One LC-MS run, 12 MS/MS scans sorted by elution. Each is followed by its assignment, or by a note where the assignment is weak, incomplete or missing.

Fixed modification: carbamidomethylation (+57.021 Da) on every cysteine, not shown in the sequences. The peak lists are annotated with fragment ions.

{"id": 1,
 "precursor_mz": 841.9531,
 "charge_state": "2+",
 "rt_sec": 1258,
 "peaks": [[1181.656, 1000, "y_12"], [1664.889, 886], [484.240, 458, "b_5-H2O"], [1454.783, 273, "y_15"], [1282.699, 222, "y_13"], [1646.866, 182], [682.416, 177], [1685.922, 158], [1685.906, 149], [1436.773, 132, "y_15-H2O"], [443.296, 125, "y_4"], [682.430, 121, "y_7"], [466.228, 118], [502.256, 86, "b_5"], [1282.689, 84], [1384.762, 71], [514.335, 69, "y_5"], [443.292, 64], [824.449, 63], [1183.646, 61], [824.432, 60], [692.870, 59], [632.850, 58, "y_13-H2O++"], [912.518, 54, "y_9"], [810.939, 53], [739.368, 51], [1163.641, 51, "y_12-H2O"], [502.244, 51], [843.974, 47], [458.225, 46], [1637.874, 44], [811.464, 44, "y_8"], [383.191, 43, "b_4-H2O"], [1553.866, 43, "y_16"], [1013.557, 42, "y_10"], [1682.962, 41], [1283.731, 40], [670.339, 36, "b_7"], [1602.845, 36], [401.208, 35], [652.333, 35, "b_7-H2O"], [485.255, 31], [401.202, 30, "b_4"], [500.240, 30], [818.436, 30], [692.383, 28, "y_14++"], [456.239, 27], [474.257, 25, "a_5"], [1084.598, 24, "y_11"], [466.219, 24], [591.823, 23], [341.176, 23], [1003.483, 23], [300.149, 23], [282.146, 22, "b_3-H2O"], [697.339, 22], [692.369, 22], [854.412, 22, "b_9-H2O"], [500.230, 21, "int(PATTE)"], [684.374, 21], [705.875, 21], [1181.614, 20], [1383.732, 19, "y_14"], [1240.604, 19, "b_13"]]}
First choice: EVATTPATTEPAAPAKK
Confidence: confident, 99%
Chemical formula: C73H123N19O26; Precursor mass error: +1.8 ppm; Protein match: DUF1573 domain-containing protein (D1632_06425, A0A3M7LBB2); Measured neutral mass: 1681.892 Da

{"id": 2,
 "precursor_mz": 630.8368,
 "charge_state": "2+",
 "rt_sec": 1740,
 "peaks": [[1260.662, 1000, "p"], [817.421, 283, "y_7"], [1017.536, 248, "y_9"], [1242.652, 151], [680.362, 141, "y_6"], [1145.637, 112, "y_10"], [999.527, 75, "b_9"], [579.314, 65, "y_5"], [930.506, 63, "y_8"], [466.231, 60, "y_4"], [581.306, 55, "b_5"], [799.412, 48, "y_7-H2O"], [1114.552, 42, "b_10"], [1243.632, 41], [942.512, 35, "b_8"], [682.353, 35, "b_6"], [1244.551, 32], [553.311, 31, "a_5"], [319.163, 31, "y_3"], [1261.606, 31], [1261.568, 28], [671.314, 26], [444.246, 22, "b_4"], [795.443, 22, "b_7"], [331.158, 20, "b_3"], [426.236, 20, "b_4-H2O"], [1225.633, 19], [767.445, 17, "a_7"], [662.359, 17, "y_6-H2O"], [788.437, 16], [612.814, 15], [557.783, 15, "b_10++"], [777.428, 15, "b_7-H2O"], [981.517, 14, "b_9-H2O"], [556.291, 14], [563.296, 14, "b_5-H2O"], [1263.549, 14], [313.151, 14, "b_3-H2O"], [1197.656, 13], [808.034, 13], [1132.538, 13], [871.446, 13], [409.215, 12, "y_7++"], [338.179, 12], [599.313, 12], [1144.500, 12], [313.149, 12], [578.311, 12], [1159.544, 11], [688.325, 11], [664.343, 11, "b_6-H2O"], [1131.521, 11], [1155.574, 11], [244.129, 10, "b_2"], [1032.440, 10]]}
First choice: DKSLHTLFGDK
Confidence: confident, 99%
Chemical formula: C56H89N15O18; Precursor mass error: +6.4 ppm; Protein match: Albumin (ALB, P02768); Measured neutral mass: 1259.659 Da

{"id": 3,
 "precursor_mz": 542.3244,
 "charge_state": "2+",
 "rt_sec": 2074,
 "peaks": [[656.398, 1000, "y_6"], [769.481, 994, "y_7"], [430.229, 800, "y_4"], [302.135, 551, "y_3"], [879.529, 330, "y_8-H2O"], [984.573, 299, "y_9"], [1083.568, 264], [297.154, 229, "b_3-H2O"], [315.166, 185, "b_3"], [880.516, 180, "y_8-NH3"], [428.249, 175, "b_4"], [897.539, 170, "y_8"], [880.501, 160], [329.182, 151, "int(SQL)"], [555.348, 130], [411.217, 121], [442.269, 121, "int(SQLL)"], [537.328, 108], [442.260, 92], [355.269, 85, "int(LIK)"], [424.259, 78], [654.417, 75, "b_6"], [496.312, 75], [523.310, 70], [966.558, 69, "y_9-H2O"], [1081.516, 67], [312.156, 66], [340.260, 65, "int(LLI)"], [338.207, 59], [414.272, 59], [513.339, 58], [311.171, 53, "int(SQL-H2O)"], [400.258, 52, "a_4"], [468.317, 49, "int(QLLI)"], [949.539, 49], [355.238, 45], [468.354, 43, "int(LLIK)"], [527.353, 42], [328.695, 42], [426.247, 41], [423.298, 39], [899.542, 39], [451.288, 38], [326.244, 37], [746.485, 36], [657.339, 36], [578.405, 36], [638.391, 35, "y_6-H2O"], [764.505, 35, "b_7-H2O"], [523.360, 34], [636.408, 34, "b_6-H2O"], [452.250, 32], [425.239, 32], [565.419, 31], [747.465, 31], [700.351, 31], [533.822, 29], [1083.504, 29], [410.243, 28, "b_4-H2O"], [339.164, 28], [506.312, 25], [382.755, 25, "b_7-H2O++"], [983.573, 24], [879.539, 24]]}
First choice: VSQLLIKPAD
Confidence: confident, 99%
Chemical formula: C49H86N12O15; Precursor mass error: +0.6 ppm; Protein match: DUF2147 domain-containing protein (D1631_06540, A0A3M7L9J9); Measured neutral mass: 1082.634 Da

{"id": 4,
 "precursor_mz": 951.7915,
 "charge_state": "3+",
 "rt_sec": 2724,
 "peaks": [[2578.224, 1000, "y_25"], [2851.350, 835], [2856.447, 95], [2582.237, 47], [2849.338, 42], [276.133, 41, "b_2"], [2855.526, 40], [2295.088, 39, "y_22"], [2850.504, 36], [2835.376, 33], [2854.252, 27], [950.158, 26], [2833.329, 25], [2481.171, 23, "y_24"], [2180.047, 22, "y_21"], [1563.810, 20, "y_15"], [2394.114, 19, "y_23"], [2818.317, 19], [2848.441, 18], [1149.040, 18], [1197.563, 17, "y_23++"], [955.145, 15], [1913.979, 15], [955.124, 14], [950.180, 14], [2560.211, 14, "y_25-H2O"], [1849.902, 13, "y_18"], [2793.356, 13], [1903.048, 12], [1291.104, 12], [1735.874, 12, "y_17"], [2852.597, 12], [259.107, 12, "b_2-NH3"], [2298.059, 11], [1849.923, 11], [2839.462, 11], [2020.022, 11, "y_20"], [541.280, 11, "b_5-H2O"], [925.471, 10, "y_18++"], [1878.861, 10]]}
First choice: FQPSVDCGINGN[+0.9840]GSGFREDAVTVLNAK
Confidence: likely, 70%
Competing matches: FQPSVDCGIN[+0.9840]GNGSGFREDAVTVLNAK, unlikely, 15%; something else, unlikely, 15%
Protein match: Sulfatase (D1632_07005, A0A3M7LBF3); Measured neutral mass: 2852.353 Da

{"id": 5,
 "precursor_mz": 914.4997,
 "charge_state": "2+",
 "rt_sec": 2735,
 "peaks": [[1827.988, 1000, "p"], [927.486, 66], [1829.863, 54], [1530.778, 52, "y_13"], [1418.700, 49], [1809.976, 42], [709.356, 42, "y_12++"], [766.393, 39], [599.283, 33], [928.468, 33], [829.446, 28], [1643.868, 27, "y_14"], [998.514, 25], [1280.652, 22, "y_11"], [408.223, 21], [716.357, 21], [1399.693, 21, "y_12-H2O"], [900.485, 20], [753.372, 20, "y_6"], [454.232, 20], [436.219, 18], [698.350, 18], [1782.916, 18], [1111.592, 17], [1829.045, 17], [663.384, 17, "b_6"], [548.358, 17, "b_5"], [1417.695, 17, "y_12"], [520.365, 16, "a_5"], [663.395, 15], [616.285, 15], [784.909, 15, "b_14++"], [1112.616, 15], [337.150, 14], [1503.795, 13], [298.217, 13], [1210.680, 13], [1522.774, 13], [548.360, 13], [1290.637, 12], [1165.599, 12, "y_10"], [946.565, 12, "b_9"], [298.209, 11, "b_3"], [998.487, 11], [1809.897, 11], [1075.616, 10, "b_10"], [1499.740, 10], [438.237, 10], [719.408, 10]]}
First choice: IAIIHN[+0.9840]GIIENYDTIK
Confidence: probable, 90%
Chemical formula: C83H134N20O26; Precursor mass error: +3.8 ppm; Protein match: Glutamine--fructose-6-phosphate aminotransferase [isomerizing] (glmS, A0A3M7TI62); Measured neutral mass: 1826.985 Da

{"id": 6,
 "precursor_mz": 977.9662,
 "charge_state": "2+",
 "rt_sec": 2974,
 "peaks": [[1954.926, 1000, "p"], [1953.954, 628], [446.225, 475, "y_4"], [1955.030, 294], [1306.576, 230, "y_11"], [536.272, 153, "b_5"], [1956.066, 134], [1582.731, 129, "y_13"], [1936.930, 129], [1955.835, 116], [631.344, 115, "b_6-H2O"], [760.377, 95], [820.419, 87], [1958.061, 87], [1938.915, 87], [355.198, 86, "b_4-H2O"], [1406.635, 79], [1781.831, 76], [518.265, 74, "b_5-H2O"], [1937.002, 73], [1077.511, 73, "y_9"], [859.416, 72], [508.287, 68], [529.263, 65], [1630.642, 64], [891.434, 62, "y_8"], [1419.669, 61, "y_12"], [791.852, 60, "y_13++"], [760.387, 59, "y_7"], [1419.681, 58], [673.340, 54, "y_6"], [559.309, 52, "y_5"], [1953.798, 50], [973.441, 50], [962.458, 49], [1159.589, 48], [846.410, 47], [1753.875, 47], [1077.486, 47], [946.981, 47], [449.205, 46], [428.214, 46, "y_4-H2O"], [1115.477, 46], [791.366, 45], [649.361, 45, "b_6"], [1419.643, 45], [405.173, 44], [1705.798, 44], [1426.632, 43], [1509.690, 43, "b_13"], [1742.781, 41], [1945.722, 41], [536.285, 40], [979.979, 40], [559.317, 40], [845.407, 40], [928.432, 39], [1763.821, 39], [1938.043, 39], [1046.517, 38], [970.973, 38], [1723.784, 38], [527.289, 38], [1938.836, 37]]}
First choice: ATSIYLNN[+0.9840]WMSNIPDSK
Confidence: possible, 55%
Competing matches: ATSIYLN[+0.9840]NWMSNIPDSK, possible, 45%
Protein match: 1-phosphatidylinositol phosphodiesterase (D1632_04085, A0A3M7LGE2); Measured neutral mass: 1953.918 Da

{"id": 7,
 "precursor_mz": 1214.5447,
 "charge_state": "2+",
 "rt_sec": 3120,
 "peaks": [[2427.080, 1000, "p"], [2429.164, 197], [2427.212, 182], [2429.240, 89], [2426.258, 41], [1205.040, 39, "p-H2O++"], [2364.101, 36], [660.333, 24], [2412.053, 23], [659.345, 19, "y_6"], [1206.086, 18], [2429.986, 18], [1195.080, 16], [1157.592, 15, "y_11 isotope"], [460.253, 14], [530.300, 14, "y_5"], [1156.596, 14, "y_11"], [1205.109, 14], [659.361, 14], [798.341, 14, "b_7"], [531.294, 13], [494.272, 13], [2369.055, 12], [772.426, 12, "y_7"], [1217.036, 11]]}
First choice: GFGFIEM[+15.9949]NDDEGQQAIEALNGR at M+1
Confidence: unlikely, 20%
Competing matches: GFGFIEM[+15.9949]N[+0.9840]DDEGQQAIEALNGR, unlikely, 15%; GFGFIEM[+15.9949]NDDEGQ[+0.9840]QAIEALNGR, unlikely, 10%; GFGFIEM[+15.9949]NDDEGQQ[+0.9840]AIEALNGR, unlikely, 10%; something else, possible, 45%
Measured neutral mass: 2427.075 Da (M+1 peak)

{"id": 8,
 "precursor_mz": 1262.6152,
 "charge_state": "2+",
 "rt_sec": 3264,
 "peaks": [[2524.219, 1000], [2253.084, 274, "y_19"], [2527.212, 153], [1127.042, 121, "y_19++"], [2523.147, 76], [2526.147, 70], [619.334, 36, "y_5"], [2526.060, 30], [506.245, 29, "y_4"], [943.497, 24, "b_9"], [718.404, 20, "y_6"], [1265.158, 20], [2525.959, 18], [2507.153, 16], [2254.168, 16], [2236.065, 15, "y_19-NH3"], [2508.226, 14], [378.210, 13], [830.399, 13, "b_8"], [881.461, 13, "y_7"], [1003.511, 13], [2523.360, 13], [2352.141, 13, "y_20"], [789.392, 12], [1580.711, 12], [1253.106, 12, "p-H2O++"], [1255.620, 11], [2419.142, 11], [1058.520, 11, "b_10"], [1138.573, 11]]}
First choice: NGVPVTDFLDAEQQQYVIEETK at M+1
Confidence: probable, 85%
Competing matches: something else, unlikely, 15%
Chemical formula: C111H171N27O40; Protein match: Malate dehydrogenase (D1631_07460, A0A3M7LBH1); Measured neutral mass: 2523.216 Da (M+1 peak)

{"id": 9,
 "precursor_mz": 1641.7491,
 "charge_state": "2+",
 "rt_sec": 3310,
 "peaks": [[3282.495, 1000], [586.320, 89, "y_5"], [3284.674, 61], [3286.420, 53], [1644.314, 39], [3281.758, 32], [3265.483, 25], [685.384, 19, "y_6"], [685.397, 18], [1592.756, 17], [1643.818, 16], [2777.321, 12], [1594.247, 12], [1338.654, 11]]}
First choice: EGTLYSSDMPYLDQDGDQYVGYVVPDNLK at M+1
Confidence: possible, 50%
Competing matches: something else, possible, 50%
Measured neutral mass: 3281.484 Da (M+1 peak)

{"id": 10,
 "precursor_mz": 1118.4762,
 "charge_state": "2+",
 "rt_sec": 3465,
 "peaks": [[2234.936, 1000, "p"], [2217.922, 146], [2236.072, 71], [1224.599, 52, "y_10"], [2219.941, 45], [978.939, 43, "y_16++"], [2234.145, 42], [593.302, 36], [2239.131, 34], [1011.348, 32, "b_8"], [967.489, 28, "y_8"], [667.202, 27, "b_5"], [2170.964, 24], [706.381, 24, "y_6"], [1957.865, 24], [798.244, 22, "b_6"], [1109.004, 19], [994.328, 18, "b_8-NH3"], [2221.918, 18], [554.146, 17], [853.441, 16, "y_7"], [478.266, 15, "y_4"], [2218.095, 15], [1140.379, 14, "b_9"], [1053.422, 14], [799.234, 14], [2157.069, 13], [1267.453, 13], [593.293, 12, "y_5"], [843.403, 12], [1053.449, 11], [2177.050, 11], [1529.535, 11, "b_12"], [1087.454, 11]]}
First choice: M[+15.9949]MCNNMNVEQNFLDMISK at M+1
Confidence: possible, 50%
Competing matches: MM[+15.9949]CNNMNVEQNFLDMISK at M+1, possible, 45%
Measured neutral mass: 2234.938 Da (M+1 peak)

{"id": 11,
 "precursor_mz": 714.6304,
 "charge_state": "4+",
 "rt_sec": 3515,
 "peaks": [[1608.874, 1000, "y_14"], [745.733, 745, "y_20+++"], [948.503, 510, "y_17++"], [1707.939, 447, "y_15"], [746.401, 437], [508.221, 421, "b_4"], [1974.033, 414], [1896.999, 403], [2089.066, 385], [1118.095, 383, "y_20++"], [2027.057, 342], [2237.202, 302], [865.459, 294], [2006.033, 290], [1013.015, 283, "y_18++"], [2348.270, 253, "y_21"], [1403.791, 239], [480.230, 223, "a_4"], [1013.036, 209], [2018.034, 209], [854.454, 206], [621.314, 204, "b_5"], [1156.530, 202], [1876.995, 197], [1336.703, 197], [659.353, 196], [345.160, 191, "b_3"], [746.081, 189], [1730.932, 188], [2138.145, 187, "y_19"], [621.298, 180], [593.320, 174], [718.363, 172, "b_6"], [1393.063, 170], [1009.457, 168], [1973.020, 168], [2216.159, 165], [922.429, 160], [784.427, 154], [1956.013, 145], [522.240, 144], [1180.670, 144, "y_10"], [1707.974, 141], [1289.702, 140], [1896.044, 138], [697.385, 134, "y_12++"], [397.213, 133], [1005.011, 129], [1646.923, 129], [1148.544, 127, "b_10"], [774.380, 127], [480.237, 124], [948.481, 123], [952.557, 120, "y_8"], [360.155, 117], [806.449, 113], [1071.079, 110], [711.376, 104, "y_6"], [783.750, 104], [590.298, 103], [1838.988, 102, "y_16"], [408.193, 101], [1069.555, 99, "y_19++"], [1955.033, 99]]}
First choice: MVNYIPIEGMVSQNVLN[+0.9840]KIHNIQ[+0.9840]AK
Confidence: possible, 55%
Competing matches: MVNYIPIEGMVSQNVLN[+0.9840]KIHN[+0.9840]IQAK, possible, 40%
Protein match: Uncharacterized protein (D1631_02835, A0A3M7TBQ4); Measured neutral mass: 2854.492 Da

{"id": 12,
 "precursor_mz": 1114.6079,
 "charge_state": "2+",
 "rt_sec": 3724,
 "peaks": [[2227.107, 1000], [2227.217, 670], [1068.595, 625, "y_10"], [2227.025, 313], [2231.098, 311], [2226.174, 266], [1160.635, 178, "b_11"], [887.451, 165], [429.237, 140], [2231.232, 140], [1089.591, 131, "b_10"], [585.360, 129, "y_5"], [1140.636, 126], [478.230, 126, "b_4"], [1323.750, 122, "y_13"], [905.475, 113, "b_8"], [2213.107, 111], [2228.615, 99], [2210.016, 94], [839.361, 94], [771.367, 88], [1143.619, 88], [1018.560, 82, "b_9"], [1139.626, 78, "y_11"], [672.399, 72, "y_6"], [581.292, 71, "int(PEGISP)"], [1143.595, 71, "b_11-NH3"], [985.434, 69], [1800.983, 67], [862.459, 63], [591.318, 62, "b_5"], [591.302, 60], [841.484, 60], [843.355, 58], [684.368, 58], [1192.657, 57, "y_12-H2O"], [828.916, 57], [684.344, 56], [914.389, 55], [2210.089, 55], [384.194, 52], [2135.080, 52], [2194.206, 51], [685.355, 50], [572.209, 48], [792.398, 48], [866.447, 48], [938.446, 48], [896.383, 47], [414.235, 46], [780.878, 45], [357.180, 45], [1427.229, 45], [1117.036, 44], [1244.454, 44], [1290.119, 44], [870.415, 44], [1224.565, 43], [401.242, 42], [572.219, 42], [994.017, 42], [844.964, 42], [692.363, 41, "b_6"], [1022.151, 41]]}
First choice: NYSLITNVLAAPEGISPLQ[+0.9840]VK
Confidence: likely, 70%
Competing matches: something else, unlikely, 30%
Measured neutral mass: 2227.201 Da

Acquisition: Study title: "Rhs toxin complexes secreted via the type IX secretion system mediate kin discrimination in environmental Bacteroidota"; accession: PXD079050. The sample analysed here came from Chryseobacterium nematophagum. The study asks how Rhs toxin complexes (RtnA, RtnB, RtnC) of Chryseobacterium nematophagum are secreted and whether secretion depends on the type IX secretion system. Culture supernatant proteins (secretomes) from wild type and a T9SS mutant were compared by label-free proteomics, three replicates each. Sample conditions: material: culture supernatant (secreted proteins); time: overnight culture; extract: TCA precipitation. For digestion, trypsin was used. Source instrument: timsTOF HT.